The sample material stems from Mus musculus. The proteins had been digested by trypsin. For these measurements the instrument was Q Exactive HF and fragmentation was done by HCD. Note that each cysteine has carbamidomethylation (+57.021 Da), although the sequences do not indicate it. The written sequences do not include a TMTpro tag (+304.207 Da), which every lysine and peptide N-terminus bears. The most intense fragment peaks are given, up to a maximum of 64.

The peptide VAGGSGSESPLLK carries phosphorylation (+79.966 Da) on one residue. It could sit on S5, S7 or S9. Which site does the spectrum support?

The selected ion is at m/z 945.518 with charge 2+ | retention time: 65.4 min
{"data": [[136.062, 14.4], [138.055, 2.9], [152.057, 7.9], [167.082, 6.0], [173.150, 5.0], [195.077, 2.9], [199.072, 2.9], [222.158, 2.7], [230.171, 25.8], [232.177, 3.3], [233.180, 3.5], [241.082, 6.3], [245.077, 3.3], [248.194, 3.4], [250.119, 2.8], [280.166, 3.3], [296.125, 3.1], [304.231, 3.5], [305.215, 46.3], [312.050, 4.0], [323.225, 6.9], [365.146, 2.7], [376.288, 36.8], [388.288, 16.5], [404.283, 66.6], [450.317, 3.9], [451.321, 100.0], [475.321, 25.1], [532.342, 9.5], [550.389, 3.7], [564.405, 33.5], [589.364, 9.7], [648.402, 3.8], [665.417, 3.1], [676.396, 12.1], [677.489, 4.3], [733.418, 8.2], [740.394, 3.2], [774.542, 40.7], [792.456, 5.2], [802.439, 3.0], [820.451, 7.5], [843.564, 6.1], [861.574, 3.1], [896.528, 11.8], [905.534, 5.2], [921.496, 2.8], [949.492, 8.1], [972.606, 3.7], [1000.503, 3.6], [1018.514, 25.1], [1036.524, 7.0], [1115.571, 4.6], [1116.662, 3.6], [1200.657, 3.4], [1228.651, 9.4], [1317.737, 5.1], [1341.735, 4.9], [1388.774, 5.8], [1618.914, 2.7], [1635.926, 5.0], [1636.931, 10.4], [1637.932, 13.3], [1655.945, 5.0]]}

What is seen for b7 at 820.451 and b8 at 949.492 fits S9 and does not fit S7. The ion evidence from b5 at 676.396, b6 at 733.418 and b8 at 949.492 matches a modified S9 and not a modification on S5. VAGGSGSES(ph)PLLK, modified at S9.

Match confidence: 0.99
Labelled peaks:
451.321 y1
564.405 y2
677.489 y3
774.542 y4
404.283 b1
475.321 b2
532.342 b3
589.364 b4
676.396 b5
733.418 b6
820.451 b7
949.492 b8
843.564 y5-H3PO4
972.606 y6-H3PO4
1116.662 y8-H3PO4
1317.737 y11-H3PO4
1388.774 y12-H3PO4
802.439 b7-H2O
1018.514 b9-H3PO4
1115.571 b10-H3PO4
1228.651 b11-H3PO4
1341.735 b12-H3PO4
376.288 a1
648.402 a5
792.456 a7
921.496 a8
896.528 parent-H3PO4++
305.215 cleaved tag